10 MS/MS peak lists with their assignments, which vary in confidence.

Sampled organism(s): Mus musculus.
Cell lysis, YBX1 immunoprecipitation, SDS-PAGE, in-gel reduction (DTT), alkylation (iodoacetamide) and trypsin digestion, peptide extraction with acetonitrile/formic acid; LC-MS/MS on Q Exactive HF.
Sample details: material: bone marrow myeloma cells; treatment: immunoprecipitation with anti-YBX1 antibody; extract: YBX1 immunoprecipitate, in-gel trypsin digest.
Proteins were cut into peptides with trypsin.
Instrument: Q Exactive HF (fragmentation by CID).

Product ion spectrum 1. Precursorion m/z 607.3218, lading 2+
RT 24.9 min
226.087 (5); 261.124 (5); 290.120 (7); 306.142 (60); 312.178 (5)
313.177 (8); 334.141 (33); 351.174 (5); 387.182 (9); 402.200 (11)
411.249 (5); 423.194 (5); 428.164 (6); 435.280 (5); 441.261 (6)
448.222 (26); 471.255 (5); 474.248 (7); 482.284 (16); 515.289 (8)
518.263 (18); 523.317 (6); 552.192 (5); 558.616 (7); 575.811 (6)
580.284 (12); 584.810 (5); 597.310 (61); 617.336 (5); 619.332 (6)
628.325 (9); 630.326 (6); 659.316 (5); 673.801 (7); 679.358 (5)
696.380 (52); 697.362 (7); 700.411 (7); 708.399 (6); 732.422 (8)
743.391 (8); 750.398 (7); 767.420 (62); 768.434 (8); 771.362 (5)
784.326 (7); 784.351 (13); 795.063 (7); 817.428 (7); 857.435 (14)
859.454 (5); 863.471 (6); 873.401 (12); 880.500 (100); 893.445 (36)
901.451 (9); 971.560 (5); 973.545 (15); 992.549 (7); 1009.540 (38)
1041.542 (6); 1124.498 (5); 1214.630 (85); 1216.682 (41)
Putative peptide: [Carbamidomethyl]-FELAVDAVHR
Conf.: 0.80
Observed mass: 1212.629 Da
Labelled peaks: 312.178 y2; 411.249 y3; 482.284 y4; 597.310 y5; 696.380 y6; 767.420 y7; 880.500 y8; 1009.540 y9; 334.141 b2; 518.263 b4; 617.336 b5; 580.284 y5-NH3; 679.358 y6-NH3; 750.398 y7-NH3; 863.471 y8-NH3; 306.142 a2

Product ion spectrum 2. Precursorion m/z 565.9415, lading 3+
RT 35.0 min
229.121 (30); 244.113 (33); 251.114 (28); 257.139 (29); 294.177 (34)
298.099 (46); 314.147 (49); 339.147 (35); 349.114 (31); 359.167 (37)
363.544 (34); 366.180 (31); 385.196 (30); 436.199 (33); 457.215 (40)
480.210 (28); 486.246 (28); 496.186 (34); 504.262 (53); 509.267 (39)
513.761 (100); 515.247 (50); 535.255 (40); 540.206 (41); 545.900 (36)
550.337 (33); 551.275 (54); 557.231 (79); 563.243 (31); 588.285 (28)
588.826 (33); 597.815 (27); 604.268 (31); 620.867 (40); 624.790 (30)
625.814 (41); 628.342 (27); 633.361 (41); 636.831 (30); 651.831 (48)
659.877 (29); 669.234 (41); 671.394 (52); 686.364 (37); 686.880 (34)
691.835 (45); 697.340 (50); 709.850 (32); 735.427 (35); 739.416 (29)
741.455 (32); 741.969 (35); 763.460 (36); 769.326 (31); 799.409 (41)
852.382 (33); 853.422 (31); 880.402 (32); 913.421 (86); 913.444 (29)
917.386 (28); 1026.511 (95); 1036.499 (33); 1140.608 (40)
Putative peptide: [Carbamidomethyl]-ANANEILDFFHGYK
Conf.: 0.40
Observed mass: 1694.803 Da
Labelled peaks: 504.262 y4; 913.421 y7; 457.215 y7++; 1026.511 y8; 513.761 y8++; 691.835 y11++; 314.147 b3; 557.231 b5; 486.246 y4-H2O; 625.814 y10-H2O++; 540.206 b5-NH3; 880.402 b8-H2O

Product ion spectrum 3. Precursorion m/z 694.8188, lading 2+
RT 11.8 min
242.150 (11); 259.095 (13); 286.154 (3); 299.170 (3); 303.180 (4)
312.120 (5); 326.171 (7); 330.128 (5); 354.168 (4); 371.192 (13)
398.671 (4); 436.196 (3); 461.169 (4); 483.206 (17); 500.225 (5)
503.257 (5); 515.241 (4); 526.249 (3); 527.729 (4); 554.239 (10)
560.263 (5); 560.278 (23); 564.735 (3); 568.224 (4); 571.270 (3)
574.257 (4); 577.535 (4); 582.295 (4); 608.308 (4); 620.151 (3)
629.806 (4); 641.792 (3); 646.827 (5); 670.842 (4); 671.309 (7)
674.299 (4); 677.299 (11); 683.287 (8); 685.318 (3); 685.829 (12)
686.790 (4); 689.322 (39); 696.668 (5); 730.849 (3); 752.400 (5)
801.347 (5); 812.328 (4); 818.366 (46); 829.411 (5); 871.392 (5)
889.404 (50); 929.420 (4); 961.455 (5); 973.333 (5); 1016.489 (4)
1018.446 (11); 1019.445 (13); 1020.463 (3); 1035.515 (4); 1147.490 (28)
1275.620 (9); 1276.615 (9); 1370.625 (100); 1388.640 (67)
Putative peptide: QLEEAEEE[Carbamidomethyl]AQR
Conf.: 0.70
Observed mass: 1387.623 Da
Labelled peaks: 303.180 y2; 560.278 y4; 689.322 y5; 818.366 y6; 889.404 y7; 1018.446 y8; 1147.490 y9; 242.150 b2; 371.192 b3; 571.270 b5; 286.154 y2-NH3; 671.309 y5-H2O; 801.347 y6-NH3; 871.392 y7-H2O; 436.196 y7-H2O++; 354.168 b3-NH3; 483.206 b4-NH3; 554.239 b5-NH3; 683.287 b6-NH3; 812.328 b7-NH3; 1388.640 precursor; 259.095 internal EE; 312.120 internal EEA-H2O; 330.128 internal EEA; 1019.445 y8 13C

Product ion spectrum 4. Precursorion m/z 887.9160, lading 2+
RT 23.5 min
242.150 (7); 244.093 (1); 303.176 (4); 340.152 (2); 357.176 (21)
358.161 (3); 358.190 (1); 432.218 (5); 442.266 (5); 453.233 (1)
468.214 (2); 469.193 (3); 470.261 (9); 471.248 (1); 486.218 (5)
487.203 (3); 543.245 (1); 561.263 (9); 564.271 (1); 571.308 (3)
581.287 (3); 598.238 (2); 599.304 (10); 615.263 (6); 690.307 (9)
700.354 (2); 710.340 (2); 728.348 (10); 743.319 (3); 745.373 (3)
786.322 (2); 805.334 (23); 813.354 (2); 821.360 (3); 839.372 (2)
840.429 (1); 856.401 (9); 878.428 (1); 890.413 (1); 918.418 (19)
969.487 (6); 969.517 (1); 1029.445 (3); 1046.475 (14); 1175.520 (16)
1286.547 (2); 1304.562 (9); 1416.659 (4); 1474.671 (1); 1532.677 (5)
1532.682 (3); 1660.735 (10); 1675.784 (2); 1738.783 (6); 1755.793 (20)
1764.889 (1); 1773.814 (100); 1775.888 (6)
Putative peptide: ELDLQLNDLC[Carbamidomethyl]DDGVR
Conf.: 0.80
Observed mass: 1773.817 Da
Labelled peaks: 561.263 y5; 358.161 b3; 471.248 b4; 599.304 b5; 340.152 b3-H2O; 453.233 b4-H2O; 571.308 a5

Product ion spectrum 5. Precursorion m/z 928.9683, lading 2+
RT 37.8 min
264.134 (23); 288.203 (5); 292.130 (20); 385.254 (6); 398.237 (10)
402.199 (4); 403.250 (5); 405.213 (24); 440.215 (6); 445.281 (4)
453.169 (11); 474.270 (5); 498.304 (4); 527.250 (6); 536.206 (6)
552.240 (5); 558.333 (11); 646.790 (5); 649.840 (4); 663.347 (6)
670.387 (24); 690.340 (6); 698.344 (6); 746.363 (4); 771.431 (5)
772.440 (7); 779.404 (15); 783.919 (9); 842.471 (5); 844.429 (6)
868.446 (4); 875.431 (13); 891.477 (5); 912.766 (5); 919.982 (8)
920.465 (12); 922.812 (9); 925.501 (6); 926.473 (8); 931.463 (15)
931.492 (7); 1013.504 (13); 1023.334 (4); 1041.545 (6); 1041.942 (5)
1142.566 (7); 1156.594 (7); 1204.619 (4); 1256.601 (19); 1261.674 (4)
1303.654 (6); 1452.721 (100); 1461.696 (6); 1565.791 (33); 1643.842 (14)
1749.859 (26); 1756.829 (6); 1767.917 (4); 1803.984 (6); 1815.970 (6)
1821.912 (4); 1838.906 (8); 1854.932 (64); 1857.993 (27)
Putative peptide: [Carbamidomethyl]-AYLPVNESFGFTADLR
Conf.: 0.75
Observed mass: 1855.922 Da
Labelled peaks: 288.203 y2; 474.270 y4; 779.404 y7; 926.473 y8; 1013.504 y9; 1142.566 y10; 1256.601 y11; 1452.721 y13; 1565.791 y14; 292.130 b2; 405.213 b3; 844.429 b7; 931.463 b8; 698.344 b6-NH3; 264.134 a2; 920.465 precursor-NH3++; 440.215 internal PVNE; 527.250 internal PVNES

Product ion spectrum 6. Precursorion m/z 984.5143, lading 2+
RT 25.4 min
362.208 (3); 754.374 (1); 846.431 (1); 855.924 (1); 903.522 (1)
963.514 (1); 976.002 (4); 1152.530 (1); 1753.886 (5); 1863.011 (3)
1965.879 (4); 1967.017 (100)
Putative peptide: TLFVK[Carbamidomethyl]GLSEDTTEETLK
Conf.: 0.35
Observed mass: 1967.014 Da
Labelled peaks: 1152.530 y10; 754.374 y13++; 1753.886 y15; 362.208 b3; 903.522 b8; 976.002 precursor-NH3++

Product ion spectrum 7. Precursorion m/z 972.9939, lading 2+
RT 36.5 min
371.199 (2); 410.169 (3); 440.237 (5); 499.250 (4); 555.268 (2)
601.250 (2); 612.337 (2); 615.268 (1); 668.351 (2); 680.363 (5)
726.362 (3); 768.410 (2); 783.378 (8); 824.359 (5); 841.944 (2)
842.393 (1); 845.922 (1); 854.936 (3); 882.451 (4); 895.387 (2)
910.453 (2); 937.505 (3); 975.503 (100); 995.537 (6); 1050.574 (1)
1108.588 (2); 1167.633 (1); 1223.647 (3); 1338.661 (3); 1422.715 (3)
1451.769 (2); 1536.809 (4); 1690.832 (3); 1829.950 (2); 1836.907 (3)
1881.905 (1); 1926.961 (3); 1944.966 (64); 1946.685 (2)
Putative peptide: DFFIGDEAIEKPTYATK
Conf.: 0.90
Modifications: none | Elemental formula: C90H133N19O29 | Bond coverage: 8 of 16 | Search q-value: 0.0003 | Observed mass: 1943.973 Da | Specificity: one end was not made by the enzyme
Labelled peaks: 680.363 y6; 937.505 y8; 1050.574 y9; 1422.715 y13; 768.410 y14++; 841.944 y15++; 1829.950 y16; 410.169 b3; 824.359 b7; 895.387 b8; 1944.966 precursor

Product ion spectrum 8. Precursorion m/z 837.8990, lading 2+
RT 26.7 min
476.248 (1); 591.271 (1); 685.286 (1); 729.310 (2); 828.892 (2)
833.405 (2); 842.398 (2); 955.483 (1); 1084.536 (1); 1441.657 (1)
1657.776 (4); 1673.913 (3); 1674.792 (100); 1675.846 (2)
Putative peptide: M[Oxidation]E[Dehydrated]EEVLLLEDQNSK
Conf.: 0.15
Other possibilities: M[Oxidation]EE[Dehydrated]EVLLLEDQNSK, probability 0.15; M[Oxidation]EEE[Dehydrated]VLLLEDQNSK, probability 0.15
The peaks do not settle the modification site.
Observed mass: 1673.783 Da
Labelled peaks (best match): 476.248 y4; 591.271 y5; 833.405 y7; 729.310 b6; 842.398 b7; 955.483 b8; 1084.536 b9; 1441.657 b12; 828.892 precursor-H2O++; 1674.792 precursor

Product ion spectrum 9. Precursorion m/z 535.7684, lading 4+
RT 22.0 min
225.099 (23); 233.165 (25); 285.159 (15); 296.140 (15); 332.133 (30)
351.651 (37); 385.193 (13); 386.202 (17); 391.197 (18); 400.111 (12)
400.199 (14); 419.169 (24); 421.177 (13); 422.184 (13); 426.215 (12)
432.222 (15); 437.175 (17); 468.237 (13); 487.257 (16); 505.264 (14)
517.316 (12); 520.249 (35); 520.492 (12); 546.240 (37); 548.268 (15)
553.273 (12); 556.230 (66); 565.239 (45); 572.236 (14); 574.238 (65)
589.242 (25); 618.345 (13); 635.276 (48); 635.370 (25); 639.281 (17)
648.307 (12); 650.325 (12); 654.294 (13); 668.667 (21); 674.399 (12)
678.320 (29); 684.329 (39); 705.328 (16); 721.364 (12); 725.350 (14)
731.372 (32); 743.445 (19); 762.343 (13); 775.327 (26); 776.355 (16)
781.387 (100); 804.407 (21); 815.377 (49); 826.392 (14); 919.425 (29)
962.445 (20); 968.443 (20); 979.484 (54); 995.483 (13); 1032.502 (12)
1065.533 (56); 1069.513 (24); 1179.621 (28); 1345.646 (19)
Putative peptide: HPDSHQLFIGNLPH[Carbamidomethyl]EVDK
Conf.: 0.25
Other possibilities: HPDSHQLFIGNLPHE[Carbamidomethyl]VDK, probability 0.10
The peaks do not settle the modification site.
Observed mass: 2139.044 Da
Labelled peaks (best match): 684.329 y5; 781.387 y6; 391.197 y6++; 1065.533 y9; 437.175 b4; 574.238 b5; 351.651 b6++; 815.377 b7; 962.445 b8; 332.133 b3-H2O; 419.169 b4-H2O; 556.230 b5-H2O; 546.240 a5; 432.222 internal FIGN; 520.249 internal PH[Carbamidomethyl]EV; 565.239 internal PDSHQ; 635.276 internal PH[Carbamidomethyl]EVD; 678.320 internal PDSHQL

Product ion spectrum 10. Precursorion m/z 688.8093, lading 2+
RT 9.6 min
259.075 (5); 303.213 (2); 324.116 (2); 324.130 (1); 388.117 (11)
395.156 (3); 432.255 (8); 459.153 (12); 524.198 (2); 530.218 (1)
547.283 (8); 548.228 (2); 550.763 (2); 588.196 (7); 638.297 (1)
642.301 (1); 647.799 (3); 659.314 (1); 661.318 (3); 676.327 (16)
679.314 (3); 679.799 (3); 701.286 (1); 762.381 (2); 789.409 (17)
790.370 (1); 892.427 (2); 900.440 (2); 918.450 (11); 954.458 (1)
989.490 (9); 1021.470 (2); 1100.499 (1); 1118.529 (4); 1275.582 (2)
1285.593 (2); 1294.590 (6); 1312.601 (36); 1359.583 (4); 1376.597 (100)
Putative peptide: [Glu->pyro-Glu]-EM[Oxidation]EAELEDERK
Conf.: 0.90
Modifications: cyclisation to pyroglutamate on the N-terminus and oxidation on M2 | Elemental formula: C55H89N15O24S | Bond coverage: 8 of 10 | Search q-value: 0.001 | Observed mass: 1375.604 Da
Labelled peaks: 303.213 y2; 432.255 y3; 547.283 y4; 676.327 y5; 789.409 y6; 918.450 y7; 989.490 y8; 1118.529 y9; 259.075 b2; 388.117 b3; 459.153 b4; 588.196 b5; 701.286 b6; 900.440 y7-H2O; 550.763 y9-H2O++; 395.156 b4-CH4SO; 524.198 b5-CH4SO; 679.799 precursor-H2O++; 1376.597 precursor; 530.218 internal EDER